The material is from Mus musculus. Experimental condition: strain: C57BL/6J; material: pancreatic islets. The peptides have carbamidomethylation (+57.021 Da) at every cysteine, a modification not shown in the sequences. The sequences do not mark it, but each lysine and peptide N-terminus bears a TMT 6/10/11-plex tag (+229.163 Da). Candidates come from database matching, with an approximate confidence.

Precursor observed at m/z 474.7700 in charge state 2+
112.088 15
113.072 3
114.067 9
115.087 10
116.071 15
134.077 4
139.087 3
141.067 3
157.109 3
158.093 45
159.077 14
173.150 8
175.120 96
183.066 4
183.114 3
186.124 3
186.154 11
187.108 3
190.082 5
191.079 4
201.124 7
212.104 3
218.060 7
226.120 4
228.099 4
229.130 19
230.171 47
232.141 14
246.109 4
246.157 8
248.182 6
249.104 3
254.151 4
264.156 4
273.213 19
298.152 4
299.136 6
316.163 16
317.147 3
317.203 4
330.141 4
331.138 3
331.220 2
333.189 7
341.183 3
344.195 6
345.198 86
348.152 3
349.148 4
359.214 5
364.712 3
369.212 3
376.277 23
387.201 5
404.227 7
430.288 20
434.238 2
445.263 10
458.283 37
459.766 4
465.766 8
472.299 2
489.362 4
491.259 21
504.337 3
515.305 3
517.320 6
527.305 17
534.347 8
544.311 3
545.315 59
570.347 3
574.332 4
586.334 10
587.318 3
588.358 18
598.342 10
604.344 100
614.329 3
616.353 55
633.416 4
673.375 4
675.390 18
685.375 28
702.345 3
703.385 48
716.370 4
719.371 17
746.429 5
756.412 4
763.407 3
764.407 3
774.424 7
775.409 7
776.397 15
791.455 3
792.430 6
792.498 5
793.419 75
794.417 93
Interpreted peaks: 175.120 y1+, 246.157 y2+, 333.189 y3+, 404.227 y4+, 491.259 y5+, 604.344 y6+, 345.198 b1+, 458.283 b2+, 545.315 b3+, 616.353 b4+, 703.385 b5+, 774.424 b6+, 157.109 y1-H2O+, 158.093 y1-NH3+, 229.130 y2-NH3+, 316.163 y3-NH3+, 387.201 y4-NH3+, 586.334 y6-H2O+, 587.318 y6-NH3+, 527.305 b3-H2O+, 598.342 b4-H2O+, 685.375 b5-H2O+, 756.412 b6-H2O+, 317.203 a1+, 430.288 a2+, 517.320 a3+, 588.358 a4+, 675.390 a5+, 746.429 a6+, 465.766 p-H2O++, 141.067 internal SA-H2O, 159.077 internal SA, 183.114 internal IS-H2O, 201.124 internal IS, 228.099 internal SAS-H2O, 246.109 internal SAS, 317.147 internal SASA, 112.088 imm(R-NH3), 230.171 tag ion
Leading candidate: N[+0.9840]ISASAR
Conf.: near certain
Modified residues: deamidation on N1; Formula: C36[13C]4H70N11[15N]O14; Calculated monoisotopic mass: 947.5239 Da; Mass error: +1.6 ppm; Backbone bonds with an ion: 6 of 6; Protein: Cationic amino acid transporter 2 (Slc7a2, P18581); Residues: 227-233; Taxon: Mus musculus; Residues the ladder does not order: none